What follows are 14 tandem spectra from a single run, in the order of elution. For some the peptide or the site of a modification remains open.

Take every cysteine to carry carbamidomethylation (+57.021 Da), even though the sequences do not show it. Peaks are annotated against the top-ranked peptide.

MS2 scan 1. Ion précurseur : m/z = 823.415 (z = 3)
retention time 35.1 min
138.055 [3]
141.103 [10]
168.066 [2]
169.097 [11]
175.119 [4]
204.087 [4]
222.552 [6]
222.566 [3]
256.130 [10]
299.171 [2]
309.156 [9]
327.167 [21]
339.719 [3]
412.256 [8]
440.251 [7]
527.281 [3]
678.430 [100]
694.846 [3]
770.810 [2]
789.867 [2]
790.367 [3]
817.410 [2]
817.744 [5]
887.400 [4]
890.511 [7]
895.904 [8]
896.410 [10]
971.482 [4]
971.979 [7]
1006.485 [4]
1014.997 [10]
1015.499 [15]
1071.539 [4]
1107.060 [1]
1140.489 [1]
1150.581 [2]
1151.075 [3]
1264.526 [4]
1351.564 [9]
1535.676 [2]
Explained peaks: 678.430 y6; 327.167 b4; 1015.499 y19²⁺ iso1; 169.097 b2; 896.410 b18²⁺ iso1; 141.103 a2; 256.130 b3; 1014.997 y19²⁺; 309.156 b4-H2O; 895.904 b18²⁺; 412.256 a5; 440.251 b5; 890.511 y8; 971.979 y18²⁺ iso1; 817.744 prec-NH3³⁺; 1071.539 y20²⁺; 1006.485 y19-NH3²⁺; 887.400 b18-NH3²⁺; 971.482 y18²⁺; 175.119 y1; 339.719 y6²⁺; 790.367 b16²⁺ iso1; 527.281 b6; 1151.075 y22²⁺ iso1; 789.867 b16²⁺; 1150.581 y22²⁺; 817.410 prec-H2O³⁺; 299.171 a4; 1107.060 y21²⁺
Peptide candidates:
1) PASAISGQNNN(deam)HSGNKPDPPPVLR (prob. 20%)
2) PASAISGQNN(deam)NHSGNKPDPPPVLR (prob. 20%)
3) PASAISGQN(deam)NNHSGNKPDPPPVLR (prob. 20%)
4) PASAISGQNNNHSGN(deam)KPDPPPVLR (prob. 15%)
The fragments leave the site open.

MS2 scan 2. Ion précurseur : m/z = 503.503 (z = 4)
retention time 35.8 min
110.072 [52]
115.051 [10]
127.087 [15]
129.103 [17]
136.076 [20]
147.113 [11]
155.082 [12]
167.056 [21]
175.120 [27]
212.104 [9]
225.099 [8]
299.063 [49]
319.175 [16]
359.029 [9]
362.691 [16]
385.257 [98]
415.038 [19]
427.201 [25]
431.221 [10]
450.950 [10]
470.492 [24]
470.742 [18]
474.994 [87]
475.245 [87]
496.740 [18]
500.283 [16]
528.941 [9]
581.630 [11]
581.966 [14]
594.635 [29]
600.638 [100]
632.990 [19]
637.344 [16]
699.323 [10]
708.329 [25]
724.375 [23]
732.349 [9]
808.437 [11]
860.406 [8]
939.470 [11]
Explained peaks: 600.638 y16³⁺; 385.257 y3; 475.245 y17⁴⁺ iso1; 474.994 y17⁴⁺; 110.072 imm. H; 175.120 y1; 724.375 y6; 632.990 y17³⁺; 496.740 y8²⁺; 362.691 y6²⁺; 500.283 y4; 637.344 y5; 319.175 y5²⁺; 127.087 int GP-CO; 581.966 y15³⁺ iso1; 155.082 int GP; 581.630 y15³⁺; 115.051 b2; 431.221 y7²⁺; 212.104 b3; 528.941 y13³⁺; 225.099 int HS
Peptide candidates:
1) GGPGGTPRPIEMHSHDPLR (prob. 99%)
Elemental formula: C85H135N29O26S
Bond coverage: 11 of 18
Protein: Conserved oligomeric Golgi complex subunit 6 (COG6, Q9Y2V7)
Position in protein: 288-306
Protein's organism: Homo sapiens
Residues the ladder does not order: G5-T6, P7-E11, P17-L18

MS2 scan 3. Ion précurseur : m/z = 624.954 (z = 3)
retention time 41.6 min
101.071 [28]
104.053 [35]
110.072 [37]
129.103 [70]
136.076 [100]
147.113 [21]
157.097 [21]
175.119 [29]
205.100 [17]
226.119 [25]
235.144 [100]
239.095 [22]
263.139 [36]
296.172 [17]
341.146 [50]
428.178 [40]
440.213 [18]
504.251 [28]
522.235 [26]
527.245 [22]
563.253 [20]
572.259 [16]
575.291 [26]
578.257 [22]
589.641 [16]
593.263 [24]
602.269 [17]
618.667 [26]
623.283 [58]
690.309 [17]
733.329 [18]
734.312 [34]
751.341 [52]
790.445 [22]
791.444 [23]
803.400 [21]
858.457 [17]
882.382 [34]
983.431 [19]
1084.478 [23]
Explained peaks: 235.144 a2; 136.076 imm. Y; 129.103 y1-H2O; 623.283 y5; 751.341 y6; 341.146 int PQD; 428.178 int SPQD; 263.139 b2; 104.053 imm. M; 734.312 y6-NH3; 882.382 y7; 101.071 imm. Q; 522.235 y4; 226.119 int PQ; 1084.478 y9; 147.113 y1; 983.431 y8; 733.329 y6-H2O; 440.213 int PQDV; 690.309 b6
Peptide candidates:
1) YVSPQDVTTMQTCNTK (prob. 99%)
Elemental formula: C77H125N21O29S2
Bond coverage: 9 of 15
Protein: Protein mono-ADP-ribosyltransferase PARP12 (PARP12, Q9H0J9)
Position in protein: 462-477
Protein's organism: Homo sapiens
Residues the ladder does not order: Y1-V2, S3-D6, C13-T15

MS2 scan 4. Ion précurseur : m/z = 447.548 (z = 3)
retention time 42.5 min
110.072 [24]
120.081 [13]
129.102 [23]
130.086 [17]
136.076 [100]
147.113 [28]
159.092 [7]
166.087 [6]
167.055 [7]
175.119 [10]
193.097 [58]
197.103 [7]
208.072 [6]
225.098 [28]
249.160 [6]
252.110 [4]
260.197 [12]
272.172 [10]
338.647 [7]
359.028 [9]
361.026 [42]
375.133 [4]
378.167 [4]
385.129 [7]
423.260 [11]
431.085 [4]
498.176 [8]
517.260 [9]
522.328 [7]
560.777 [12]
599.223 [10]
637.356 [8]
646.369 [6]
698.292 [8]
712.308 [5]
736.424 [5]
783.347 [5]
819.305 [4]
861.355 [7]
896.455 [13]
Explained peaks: 136.076 imm. Y; 193.097 a2; 147.113 y1; 225.098 int SH; 110.072 imm. H; 129.102 y1-H2O; 130.086 y1-NH3; 896.455 y7; 560.777 y9²⁺; 260.197 y2; 423.260 y3; 517.260 y8²⁺; 637.356 y5; 385.129 int SHC; 522.328 y4; 197.103 int SH-CO; 736.424 y6; 375.133 int CVD; 819.305 b7; 378.167 int DVY
Peptide candidates:
1) GYSHCVDVYIK (prob. 99%)
Elemental formula: C60H89N15O18S
Bond coverage: 9 of 10
Protein: Exocyst complex component 5 (EXOC5, O00471)
Position in protein: 224-234
Protein's organism: Homo sapiens
Residues the ladder does not order: G1-Y2

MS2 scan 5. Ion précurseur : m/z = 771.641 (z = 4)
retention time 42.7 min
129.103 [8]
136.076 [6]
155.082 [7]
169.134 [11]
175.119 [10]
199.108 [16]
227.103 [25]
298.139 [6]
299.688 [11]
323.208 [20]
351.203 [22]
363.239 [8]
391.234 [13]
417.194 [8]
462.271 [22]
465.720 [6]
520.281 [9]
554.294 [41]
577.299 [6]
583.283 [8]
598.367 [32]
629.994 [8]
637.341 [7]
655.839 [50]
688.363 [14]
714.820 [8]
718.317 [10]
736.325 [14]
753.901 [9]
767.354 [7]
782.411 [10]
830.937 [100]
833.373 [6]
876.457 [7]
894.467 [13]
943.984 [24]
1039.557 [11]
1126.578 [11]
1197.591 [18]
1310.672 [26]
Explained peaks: 830.937 y16²⁺; 655.839 y12²⁺; 554.294 y16³⁺; 598.367 y5; 1310.672 y12; 227.103 int PE; 943.984 y18²⁺; 462.271 int PPPVA; 351.203 int PGPV; 1197.591 b13; 199.108 int PT; 736.325 b8; 391.234 int PPPV; 299.688 y5²⁺; 1126.578 y10; 1039.557 y9; 718.317 b8-H2O; 175.119 y1; 782.411 y15²⁺; 520.281 y9²⁺; 753.901 y14²⁺; 155.082 int PG; 136.076 imm. Y; 298.139 int APE; 577.299 int PEPGPV; 833.373 b9
Peptide candidates:
1) YGGSVGSQPPPVAPEPGPVPSSPSQEPPTKR (prob. 90%)
Elemental formula: C136H211N37O45
Bond coverage: 11 of 30
Protein: UBX domain-containing protein 1 (UBXN1, Q04323)
Position in protein: 179-209
Protein's organism: Homo sapiens
Residues the ladder does not order: Y1-Q8, P10-A13, P14-E15, P18-V19, P20-S21, P23-E26, P27-K30

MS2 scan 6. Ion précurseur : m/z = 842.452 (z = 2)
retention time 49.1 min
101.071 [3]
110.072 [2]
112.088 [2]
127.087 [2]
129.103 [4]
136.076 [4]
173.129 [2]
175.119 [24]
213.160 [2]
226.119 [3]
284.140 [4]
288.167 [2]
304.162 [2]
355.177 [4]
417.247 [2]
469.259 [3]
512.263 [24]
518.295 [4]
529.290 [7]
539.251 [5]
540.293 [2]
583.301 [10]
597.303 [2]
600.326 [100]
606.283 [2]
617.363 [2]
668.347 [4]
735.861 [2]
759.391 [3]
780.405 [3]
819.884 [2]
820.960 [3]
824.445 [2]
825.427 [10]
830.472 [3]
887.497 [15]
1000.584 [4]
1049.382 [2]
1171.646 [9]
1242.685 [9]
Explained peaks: 175.119 y1; 887.497 y9; 1242.685 y13; 1171.646 y12; 1000.584 y10; 518.295 y4; 780.405 b8-NH3; 830.472 y8; 417.247 y3; 617.363 y5; 112.088 imm. R-NH3; 304.162 y2
Peptide candidates:
1) (carb)-VNGKAGNLGGGVVTIER (prob. 90%)
Elemental formula: C70H122N24O24
Bond coverage: 10 of 16
Protein: Large ribosomal subunit protein eL22 (RPL22, P35268)
Position in protein: 49-65
Protein's organism: Homo sapiens
Residues the ladder does not order: V1-K4, G6-N7, G10-V12

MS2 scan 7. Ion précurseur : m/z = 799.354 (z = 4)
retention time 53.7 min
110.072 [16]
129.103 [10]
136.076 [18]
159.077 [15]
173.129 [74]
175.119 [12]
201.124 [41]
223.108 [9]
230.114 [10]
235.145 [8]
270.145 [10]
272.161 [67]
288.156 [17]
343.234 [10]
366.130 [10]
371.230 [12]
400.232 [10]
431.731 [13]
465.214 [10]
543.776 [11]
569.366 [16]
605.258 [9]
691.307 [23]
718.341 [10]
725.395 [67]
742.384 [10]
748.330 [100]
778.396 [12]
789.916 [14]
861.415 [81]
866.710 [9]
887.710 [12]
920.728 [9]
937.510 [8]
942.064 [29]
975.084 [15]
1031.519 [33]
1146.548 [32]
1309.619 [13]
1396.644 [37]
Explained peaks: 725.395 y6; 272.161 b3; 942.064 y22³⁺; 136.076 imm. Y; 288.156 y7³⁺; 110.072 imm. H; 159.077 b2; 975.084 y23³⁺; 431.731 y7²⁺; 887.710 y21³⁺; 371.230 b4; 175.119 y1; 543.776 y9²⁺; 343.234 a4; 400.232 y3
Peptide candidates:
1) TGLVYDQNMM(ox)NHCNLWDSHHPEVPQR (prob. 45%)
2) TGLVYDQNM(ox)MNHCNLWDSHHPEVPQR (prob. 45%)
The fragments leave the site open.
Protein: Protein deacetylase HDAC6 (HDAC6, Q9UBN7)
Position in protein: 481-506
Protein's organism: Homo sapiens

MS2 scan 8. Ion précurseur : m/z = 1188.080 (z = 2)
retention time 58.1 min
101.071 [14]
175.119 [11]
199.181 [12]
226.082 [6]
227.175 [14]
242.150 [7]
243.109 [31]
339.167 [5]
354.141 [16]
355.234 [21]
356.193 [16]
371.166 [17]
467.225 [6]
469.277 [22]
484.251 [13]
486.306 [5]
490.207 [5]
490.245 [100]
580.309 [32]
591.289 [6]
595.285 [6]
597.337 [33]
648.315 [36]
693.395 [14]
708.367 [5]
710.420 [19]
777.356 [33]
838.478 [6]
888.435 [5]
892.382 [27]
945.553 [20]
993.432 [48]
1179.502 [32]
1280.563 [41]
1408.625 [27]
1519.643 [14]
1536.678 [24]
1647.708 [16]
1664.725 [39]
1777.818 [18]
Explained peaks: 490.245 y4; 993.432 y9; 1280.563 y11; 1664.725 y14; 648.315 y6; 597.337 b5; 777.356 y7; 580.309 b5-NH3; 1179.502 y10; 243.109 int QN; 892.382 y8; 1408.625 y12; 1536.678 y13; 469.277 b4; 355.234 b3; 710.420 b6; 1777.818 y15; 371.166 int QNQ; 356.193 int LQN; 1647.708 y14-NH3; 227.175 b2; 101.071 imm. Q; 693.395 b6-NH3; 1519.643 y13-NH3; 484.251 int LQNQ; 199.181 a2; 175.119 y1; 242.150 int LQ; 591.289 y5; 838.478 b7
Peptide candidates:
1) LLQNQIQQQTWTDEGTPSMR at M+1 (prob. 90%)
Elemental formula: C100H160N30O35S
Bond coverage: 16 of 19
Protein: Leucyl-cystinyl aminopeptidase (LNPEP, Q9UIQ6)
Position in protein: 798-817
Protein's organism: Homo sapiens
Residues the ladder does not order: P17-M19

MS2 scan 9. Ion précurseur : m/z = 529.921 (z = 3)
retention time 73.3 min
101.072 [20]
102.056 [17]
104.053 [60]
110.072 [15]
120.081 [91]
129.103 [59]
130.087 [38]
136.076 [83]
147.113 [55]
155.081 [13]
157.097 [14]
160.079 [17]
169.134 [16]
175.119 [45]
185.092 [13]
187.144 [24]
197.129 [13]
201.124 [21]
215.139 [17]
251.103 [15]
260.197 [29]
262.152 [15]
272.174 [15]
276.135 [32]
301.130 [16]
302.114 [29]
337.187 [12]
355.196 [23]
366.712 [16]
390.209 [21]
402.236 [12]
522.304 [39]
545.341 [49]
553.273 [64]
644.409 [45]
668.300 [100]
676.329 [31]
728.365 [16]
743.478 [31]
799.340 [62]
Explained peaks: 668.300 y5; 120.081 imm. F; 136.076 imm. Y; 553.273 y4; 799.340 y6; 104.053 imm. M; 175.119 y1; 276.135 b2; 676.329 b6; 390.209 y3; 201.124 int LS; 101.072 imm. Q; 102.056 imm. E; 262.152 y2
Peptide candidates:
1) FQLSAEIMDYQSR (prob. 99%)
Elemental formula: C69H106N18O23S
Bond coverage: 8 of 12
Protein: FYVE and coiled-coil domain-containing protein 1 (FYCO1, Q9BQS8)
Position in protein: 1005-1017
Protein's organism: Homo sapiens
Residues the ladder does not order: F1-Q2, L3-E6

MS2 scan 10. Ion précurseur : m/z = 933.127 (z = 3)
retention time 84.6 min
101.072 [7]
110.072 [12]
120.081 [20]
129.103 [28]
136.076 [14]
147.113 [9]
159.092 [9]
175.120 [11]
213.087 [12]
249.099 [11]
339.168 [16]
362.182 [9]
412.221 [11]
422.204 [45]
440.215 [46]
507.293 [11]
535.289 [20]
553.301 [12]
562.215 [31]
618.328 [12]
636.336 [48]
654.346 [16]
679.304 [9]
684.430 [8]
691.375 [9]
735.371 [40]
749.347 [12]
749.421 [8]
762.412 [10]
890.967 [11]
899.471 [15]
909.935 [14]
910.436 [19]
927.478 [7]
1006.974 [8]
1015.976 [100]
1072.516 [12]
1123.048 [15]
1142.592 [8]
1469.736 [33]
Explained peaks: 1015.976 y20²⁺; 636.336 b6-H2O; 440.215 b4; 422.204 b4-H2O; 735.371 y15²⁺; 1469.736 y15; 562.215 int PDFSD; 535.289 b5-H2O; 120.081 imm. F; 910.436 y18²⁺ iso1; 654.346 b6; 339.168 b3; 899.471 y9; 1123.048 y22²⁺; 909.935 y18²⁺; 553.301 b5; 110.072 imm. H; 1072.516 y21²⁺; 213.087 int PD; 175.120 y1; 412.221 a4; 762.412 y8; 691.375 y7; 1142.592 y12; 749.421 b7-H2O; 1006.974 y20-H2O²⁺; 101.072 imm. Q
Peptide candidates:
1) (pyro)-QLNTITLPDFSDPETGSVHATSVAASR (prob. 90%)
Elemental formula: C120H189N33O44
Bond coverage: 12 of 26
Protein: Tetratricopeptide repeat protein 7B (TTC7B, Q86TV6)
Position in protein: 641-667
Protein's organism: Homo sapiens
Residues the ladder does not order: Q1-N3, P8-D9, F10-D12, P13-T15, G16-V18, T21-S26

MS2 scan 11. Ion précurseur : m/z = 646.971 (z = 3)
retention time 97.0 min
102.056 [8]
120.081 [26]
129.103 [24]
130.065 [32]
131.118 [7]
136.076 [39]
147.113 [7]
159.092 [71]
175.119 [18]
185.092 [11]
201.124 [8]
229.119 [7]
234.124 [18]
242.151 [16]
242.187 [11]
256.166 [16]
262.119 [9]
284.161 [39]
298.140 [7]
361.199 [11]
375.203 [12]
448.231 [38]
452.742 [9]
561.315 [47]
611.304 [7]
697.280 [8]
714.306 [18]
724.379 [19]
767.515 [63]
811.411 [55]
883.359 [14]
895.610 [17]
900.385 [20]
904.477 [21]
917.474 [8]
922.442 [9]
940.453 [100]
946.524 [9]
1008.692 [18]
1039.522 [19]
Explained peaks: 940.453 y7; 159.092 imm. W; 811.411 y6; 561.315 y4; 136.076 imm. Y; 448.231 y3; 900.385 b7; 724.379 y5; 1039.522 y8; 175.119 y1; 714.306 b6; 242.151 b2; 883.359 b7-NH3; 361.199 y2; 922.442 y7-H2O; 697.280 b6-NH3; 102.056 imm. E; 201.124 int LS; 229.119 int VE
Peptide candidates:
1) LQQDDNWVESYLSWR (prob. 99%)
Elemental formula: C87H123N23O28
Bond coverage: 10 of 14
Protein: Motile sperm domain-containing protein 2 (MOSPD2, Q8NHP6)
Position in protein: 40-54
Protein's organism: Homo sapiens
Residues the ladder does not order: L1-Q2, Q3-N6

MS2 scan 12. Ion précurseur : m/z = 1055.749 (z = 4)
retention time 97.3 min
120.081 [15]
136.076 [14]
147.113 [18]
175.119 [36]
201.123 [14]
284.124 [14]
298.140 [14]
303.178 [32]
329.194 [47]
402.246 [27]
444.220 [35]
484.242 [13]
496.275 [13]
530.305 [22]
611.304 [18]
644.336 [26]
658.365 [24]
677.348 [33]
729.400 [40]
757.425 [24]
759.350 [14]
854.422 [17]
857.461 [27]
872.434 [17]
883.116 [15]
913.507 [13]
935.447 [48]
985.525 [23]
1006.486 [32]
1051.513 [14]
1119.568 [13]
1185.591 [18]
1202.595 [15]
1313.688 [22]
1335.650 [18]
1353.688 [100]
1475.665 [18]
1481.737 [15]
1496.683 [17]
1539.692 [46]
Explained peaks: 1353.688 y12; 729.400 y6; 175.119 y1; 677.348 y12²⁺; 303.178 y2; 402.246 y3; 857.461 y7; 658.365 y5; 985.525 y8; 530.305 y4; 1475.665 b14; 1185.591 y10; 872.434 b8; 854.422 b8-H2O; 1481.737 y13; 759.350 b7; 201.123 b2; 298.140 b3-H2O; 484.242 b5-H2O
Peptide candidates:
1) SLDSVQELMESGQAVGGMVTTTTDWNQPAEAQQAQQVQR at M+1 (prob. 90%)
Elemental formula: C174H280N52O66S2
Bond coverage: 15 of 38
Protein: Bridge-like lipid transfer protein family member 2 (BLTP2, Q14667)
Position in protein: 1664-1702
Protein's organism: Homo sapiens
Residues the ladder does not order: S1-L2, D3-E7, M9-A14, V15-N26, P28-A29, E30-A31

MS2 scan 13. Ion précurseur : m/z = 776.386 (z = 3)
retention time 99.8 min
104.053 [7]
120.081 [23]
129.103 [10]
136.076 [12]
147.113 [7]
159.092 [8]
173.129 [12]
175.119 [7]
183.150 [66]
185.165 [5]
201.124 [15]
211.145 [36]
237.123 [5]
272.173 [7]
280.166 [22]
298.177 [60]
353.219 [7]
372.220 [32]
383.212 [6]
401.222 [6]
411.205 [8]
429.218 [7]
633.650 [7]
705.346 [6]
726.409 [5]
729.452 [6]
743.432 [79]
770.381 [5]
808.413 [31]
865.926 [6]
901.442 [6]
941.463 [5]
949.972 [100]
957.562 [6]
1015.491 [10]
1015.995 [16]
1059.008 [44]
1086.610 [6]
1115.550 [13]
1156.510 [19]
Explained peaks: 949.972 y17²⁺; 743.432 y6; 183.150 a2; 298.177 b3; 1059.008 y19²⁺; 211.145 b2; 372.220 y6²⁺; 808.413 y14²⁺; 120.081 imm. F; 280.166 b3-H2O; 1015.995 y18²⁺ iso1; 201.124 int LS; 1115.550 y20²⁺; 173.129 int LS-CO; 1015.491 y18²⁺; 159.092 imm. W; 411.205 b4-H2O; 175.119 y1; 272.173 y2; 429.218 b4; 104.053 imm. M; 901.442 y16²⁺; 401.222 a4; 865.926 y15²⁺; 726.409 y6-NH3; 941.463 y17-NH3²⁺; 770.381 prec-H2O³⁺
Peptide candidates:
1) PLSMPADGNWMGIVDPFARPR (prob. 99%)
Elemental formula: C104H159N29O28S2
Bond coverage: 10 of 20
Residues the ladder does not order: G8-D15, P16-R19

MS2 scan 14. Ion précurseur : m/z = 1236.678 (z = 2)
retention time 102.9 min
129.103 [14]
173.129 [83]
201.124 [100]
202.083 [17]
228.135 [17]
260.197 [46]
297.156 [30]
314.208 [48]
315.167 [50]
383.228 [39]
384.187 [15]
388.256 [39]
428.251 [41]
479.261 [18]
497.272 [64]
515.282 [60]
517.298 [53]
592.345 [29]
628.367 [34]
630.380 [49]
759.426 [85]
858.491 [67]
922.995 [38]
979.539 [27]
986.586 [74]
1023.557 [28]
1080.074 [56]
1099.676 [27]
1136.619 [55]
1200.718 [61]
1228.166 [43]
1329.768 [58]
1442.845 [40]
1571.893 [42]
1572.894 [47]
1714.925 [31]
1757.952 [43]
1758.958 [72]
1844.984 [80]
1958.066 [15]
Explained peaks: 201.124 b2; 759.426 y6; 173.129 a2; 1844.984 y16; 986.586 y8; 1758.958 y15 iso1; 858.491 y7; 497.272 b5-H2O; 1200.718 y10; 515.282 b5; 1329.768 y11; 1080.074 y19²⁺; 1136.619 y20²⁺; 517.298 y4; 315.167 int LNS; 630.380 y5; 314.208 b3; 1572.894 y13 iso1; 260.197 y2; 1757.952 y15; 1228.166 prec-NH3²⁺; 1571.893 y13; 428.251 b4; 1442.845 y12; 388.256 y3; 922.995 y16²⁺; 628.367 b6; 297.156 int LNS-H2O; 979.539 y17²⁺; 1099.676 y9; 202.083 int NS; 228.135 int LN; 1958.066 y17; 129.103 y1-H2O
Peptide candidates:
1) SILNSLSGEELETLKVELEQLK (prob. 99%)
Elemental formula: C108H186N26O39
Bond coverage: 18 of 21
Protein: Protein FAM114A2 (FAM114A2, Q9NRY5)
Position in protein: 266-287
Protein's organism: Homo sapiens
Residues the ladder does not order: S1-I2, G8-E9, L21-K22

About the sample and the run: Organism of origin: Homo sapiens. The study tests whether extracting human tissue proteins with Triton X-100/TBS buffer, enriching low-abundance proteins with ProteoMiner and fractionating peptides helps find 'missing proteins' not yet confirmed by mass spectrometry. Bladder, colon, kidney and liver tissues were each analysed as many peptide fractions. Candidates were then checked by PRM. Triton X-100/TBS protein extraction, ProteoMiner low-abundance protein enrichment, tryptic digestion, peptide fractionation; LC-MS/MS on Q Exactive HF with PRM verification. The sample: material: kidney tissue; method: LC-MS/MS, Q Exactive HF. Enzyme: trypsin. Fragmentation technique: HCD.